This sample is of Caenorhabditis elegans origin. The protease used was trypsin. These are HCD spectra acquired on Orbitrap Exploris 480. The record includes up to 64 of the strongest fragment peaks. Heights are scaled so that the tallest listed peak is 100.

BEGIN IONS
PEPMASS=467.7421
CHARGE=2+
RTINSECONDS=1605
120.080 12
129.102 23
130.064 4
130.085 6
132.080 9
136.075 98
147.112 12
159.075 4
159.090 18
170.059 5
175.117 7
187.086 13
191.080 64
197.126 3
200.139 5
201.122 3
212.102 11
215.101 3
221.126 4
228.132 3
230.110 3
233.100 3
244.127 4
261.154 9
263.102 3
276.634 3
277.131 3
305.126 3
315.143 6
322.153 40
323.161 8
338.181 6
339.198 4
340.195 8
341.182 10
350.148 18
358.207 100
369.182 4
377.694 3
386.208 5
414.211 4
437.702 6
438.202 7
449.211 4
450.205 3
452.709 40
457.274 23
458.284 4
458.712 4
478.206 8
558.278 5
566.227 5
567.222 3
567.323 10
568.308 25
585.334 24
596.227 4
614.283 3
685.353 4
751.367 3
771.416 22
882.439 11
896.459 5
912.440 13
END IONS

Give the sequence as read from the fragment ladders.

The precursor ion (m/z 467.7421, charge 2+) has a neutral mass of 933.470 Da.

Take water plus a proton (19.018) as the start and read the y series from the C-terminus:
y1 147.112: +128.094 = K
y2 261.154: +114.042 = N
y3 358.207: +97.053 = P
y4 457.274: +99.067 = V
y5 585.334: +128.060 = Q
y6 771.416: +186.082 = W
Beyond the last y ion, up to the whole peptide (MH+): 163.06 = Y

b ladder from the N-terminus, baseline proton = 1.007:
b2 350.148: +349.141 = a gap, perhaps W + Y
b3 478.206: +128.058 = Q

The peptide YWQVPNK is the match, with a theoretical mass of 933.471 Da.

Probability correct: 0.99
Labelled peaks:
147.11: y1
261.15: y2
358.21: y3
457.27: y4
585.33: y5
771.42: y6
386.21: y6^2
350.15: b2
478.21: b3
129.10: y1-H2O
130.09: y1-NH3
244.13: y2-NH3
340.20: y3-H2O
341.18: y3-NH3
568.31: y5-NH3
377.69: y6-NH3^2
322.15: a2
197.13: internal-VP
200.14: internal-QV-CO
212.10: internal-PN
228.13: internal-QV
315.14: internal-WQ
414.21: internal-WQV
136.08: imm(Y)
159.09: imm(W)